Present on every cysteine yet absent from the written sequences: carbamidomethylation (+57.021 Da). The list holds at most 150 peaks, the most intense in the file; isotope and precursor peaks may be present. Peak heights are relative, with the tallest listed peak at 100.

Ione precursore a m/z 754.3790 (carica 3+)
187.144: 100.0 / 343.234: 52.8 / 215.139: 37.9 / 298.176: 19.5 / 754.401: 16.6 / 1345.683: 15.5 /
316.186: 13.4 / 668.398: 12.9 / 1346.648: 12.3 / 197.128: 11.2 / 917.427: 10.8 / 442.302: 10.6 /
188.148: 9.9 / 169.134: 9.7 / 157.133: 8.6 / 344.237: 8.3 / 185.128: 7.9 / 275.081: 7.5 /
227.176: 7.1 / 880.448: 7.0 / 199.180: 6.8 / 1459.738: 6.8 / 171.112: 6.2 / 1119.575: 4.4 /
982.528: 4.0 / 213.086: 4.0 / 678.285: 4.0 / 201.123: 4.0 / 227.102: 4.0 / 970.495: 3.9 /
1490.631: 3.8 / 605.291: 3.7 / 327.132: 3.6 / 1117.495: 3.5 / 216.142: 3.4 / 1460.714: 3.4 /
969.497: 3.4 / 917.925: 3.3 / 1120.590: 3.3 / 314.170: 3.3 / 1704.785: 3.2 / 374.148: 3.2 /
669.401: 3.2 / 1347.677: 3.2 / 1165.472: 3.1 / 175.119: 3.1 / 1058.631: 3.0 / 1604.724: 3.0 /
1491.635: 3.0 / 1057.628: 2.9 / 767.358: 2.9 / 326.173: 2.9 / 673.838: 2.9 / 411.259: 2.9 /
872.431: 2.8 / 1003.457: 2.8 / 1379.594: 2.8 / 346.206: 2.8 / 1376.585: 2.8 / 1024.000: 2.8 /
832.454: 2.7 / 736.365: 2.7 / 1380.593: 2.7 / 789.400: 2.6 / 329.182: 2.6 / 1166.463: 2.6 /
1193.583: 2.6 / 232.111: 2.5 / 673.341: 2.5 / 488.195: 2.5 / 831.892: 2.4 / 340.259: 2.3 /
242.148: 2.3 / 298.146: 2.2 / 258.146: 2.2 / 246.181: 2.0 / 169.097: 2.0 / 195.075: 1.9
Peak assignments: 187.14: a2+, 343.23: y3+, 215.14: b2+, 298.18: b3-H2O+, 1345.68: y12+, 316.19: b3+, 668.40: y6+, 197.13: b2-H2O+, 442.30: y4+, 188.15: a2+ 13C, 344.24: y3+ 13C, 275.08: internal-NC, 1119.58: y10+, 982.53: y9+, 678.29: internal-PEHENA, 227.10: internal-PE, 216.14: b2+ 13C, 374.15: internal-NCV, 669.40: y6+ 13C, 326.17: internal-PEV, 673.84: y12++ 13C, 411.26: b4-H2O+, 1024.00: y18++, 329.18: internal-TLN, 673.34: y12++, 488.20: internal-NCVN, 246.18: y2+, 169.10: internal-AP
ID: TLTLNCVNPEHENAPEVPVK
Confidence: confident
Chemical formula: C97H157N27O33S
Monoisotopic mass: 2260.1158 Da
Explained intensity: 62%
Cleavages seen: 9 of 19
Protein's organism: Mus musculus
Observed mass: 2260.115 Da
Residues the ladder does not order: T1-L2, L4-N8, P9-E10, E12-A14, P15-E16, V19-K20

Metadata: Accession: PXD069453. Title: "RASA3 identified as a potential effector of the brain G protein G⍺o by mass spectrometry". This one is from Mus musculus. Recorded for this sample: material: whole brain lysate immunoprecipitate; treatment: anti-Gαo IP, GDP; dose: 100 µM nucleotide; extract: gel plug in-gel tryptic digest. Protease for the digest: trypsin. Tandem mass spectra were obtained on Q Exactive Plus.